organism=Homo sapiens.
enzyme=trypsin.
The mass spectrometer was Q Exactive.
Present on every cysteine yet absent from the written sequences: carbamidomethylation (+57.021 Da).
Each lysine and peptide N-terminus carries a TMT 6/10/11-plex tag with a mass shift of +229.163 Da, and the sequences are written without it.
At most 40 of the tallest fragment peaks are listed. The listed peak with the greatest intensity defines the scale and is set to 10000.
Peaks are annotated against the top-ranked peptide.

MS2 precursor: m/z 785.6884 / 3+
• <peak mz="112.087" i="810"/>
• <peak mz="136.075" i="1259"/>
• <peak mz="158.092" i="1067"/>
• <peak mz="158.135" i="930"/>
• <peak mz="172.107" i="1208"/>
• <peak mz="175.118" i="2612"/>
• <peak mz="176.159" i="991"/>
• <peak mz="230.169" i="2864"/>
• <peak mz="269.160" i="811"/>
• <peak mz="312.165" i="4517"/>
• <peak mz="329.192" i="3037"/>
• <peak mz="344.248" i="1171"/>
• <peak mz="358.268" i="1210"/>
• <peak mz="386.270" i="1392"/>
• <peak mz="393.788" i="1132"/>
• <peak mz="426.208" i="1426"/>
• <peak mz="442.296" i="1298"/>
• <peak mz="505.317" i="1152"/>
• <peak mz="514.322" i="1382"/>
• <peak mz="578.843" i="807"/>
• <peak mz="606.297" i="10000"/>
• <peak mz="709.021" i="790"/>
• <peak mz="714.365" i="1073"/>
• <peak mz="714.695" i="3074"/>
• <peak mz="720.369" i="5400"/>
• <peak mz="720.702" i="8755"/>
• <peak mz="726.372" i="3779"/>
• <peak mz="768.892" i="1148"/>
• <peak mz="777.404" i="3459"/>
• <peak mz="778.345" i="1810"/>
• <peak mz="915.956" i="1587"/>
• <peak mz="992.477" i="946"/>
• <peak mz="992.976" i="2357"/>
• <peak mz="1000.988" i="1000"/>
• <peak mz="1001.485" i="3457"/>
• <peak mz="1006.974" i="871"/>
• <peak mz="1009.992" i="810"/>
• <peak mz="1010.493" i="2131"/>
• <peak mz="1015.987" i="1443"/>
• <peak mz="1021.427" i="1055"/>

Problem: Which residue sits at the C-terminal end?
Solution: R = arginine.

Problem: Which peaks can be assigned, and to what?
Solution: 175.118 y1 +R, 329.192 y3 +PG, 606.297 y5 +YN, 778.345 y7 +GD, 1021.427 y9 +NE, 386.270 b1 +R, 158.092 y1-17, 312.165 y3-17, 426.208 y4-17, 442.296 b4-98^2, 112.087 imm(R-17), 136.075 imm(Y), 230.169 whole tag

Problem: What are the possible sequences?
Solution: RKAS(ph)GS(ph)ENEGDYNPGR
Probability: 99%

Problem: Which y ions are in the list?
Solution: y1, y3, y5, y7 and y9.

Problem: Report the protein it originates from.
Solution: DNA topoisomerase 2-beta (TOP2B, Q02880), residues 1547 to 1562.

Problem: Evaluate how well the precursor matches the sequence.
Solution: The theoretical m/z is 785.6892, which gives an error of -1.1 ppm.

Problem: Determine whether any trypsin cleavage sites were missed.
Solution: Count: 2. Location: after R1 and K2.